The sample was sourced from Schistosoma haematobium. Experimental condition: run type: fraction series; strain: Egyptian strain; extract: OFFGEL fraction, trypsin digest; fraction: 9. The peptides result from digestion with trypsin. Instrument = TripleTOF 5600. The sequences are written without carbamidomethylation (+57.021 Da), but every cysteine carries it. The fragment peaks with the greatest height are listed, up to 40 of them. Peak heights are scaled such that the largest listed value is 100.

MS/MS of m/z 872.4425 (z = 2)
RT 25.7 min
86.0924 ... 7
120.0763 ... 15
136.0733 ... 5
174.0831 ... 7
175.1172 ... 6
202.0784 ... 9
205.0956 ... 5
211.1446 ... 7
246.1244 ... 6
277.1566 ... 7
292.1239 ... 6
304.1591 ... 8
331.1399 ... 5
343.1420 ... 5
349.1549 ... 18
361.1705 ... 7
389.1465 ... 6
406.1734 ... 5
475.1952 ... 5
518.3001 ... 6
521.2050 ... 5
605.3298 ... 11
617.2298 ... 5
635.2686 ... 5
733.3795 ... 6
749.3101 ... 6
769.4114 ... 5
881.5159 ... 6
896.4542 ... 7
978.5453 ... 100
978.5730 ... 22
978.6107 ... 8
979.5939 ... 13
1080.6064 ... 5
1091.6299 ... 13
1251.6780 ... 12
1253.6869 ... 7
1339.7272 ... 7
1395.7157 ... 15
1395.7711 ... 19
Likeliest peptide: NSFGSCIPLYSLTER
Assignment confidence: 0.99
Modified residues: only the fixed ones
Formula: C76H118N20O25S
Protein match: Proteasome subunit alpha type-3 (PSMA3, A0A922LH70)
Protein's organism: Schistosoma haematobium
Labelled peaks: 175.1172 -> y1+ | 304.1591 -> y2+ | 518.3001 -> y4+ | 605.3298 -> y5+ | 881.5159 -> y7+ | 978.5453 -> y8+ | 1091.6299 -> y9+ | 1251.6780 -> y10+ | 1395.7157 -> y12+ | 202.0784 -> b2+ | 349.1549 -> b3+ | 406.1734 -> b4+ | 331.1399 -> b3-H2O+ | 389.1465 -> b4-NH3+ | 475.1952 -> b5-H2O+ | 749.3101 -> b7-NH3+ | 174.0831 -> a2+ | 205.0956 -> internal FG | 211.1446 -> internal IP | 277.1566 -> internal LY | 136.0733 -> immonium Y